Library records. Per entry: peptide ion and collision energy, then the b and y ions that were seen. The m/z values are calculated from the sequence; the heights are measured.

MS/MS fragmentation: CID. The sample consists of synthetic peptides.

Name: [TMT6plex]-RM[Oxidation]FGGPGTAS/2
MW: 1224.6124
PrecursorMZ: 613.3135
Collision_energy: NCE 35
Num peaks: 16
386.271 8 b1
397.713 4 b5++
432.209 16 y5
446.239 4 b6++
474.750 11 b7++
489.230 7 y6
525.274 46 b8++
533.307 4 b2
560.792 100 b9++
680.375 4 b3
693.320 4 y8
737.397 5 b4
794.418 11 b5
840.356 5 y9
948.492 2 b7
1049.540 2 b8

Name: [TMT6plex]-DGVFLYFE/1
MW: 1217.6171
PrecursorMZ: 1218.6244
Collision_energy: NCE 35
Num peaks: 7
345.197 3 b1
402.219 8 b2
501.287 28 b3
648.355 57 b4
761.440 88 b5
924.503 100 b6
1071.571 53 b7

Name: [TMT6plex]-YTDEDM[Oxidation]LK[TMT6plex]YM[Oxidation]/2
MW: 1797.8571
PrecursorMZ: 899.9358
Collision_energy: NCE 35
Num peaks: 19
329.117 1 y2
393.234 14 b1
494.281 7 b2
609.308 98 b3
686.374 8 y3
703.823 31 y9++
735.881 55 b8++
738.351 14 b4
799.459 7 y4
817.413 74 b9++
853.378 100 b5
946.494 36 y5
1000.413 5 b6
1061.521 8 y6
1113.497 9 b7
1190.563 41 y7
1305.590 5 y8
1406.638 10 y9
1470.755 3 b8

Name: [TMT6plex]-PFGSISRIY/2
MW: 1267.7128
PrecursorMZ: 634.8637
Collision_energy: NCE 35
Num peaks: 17
182.081 1 y1
295.165 3 y2
451.266 3 y3
471.756 3 y8++
474.291 15 b2
487.785 100 b7++
531.313 12 b3
538.298 6 y4
544.327 61 b8++
618.345 20 b4
651.382 4 y5
731.429 28 b5
738.414 5 y6
795.436 17 y7
818.461 10 b6
942.504 8 y8
974.562 2 b7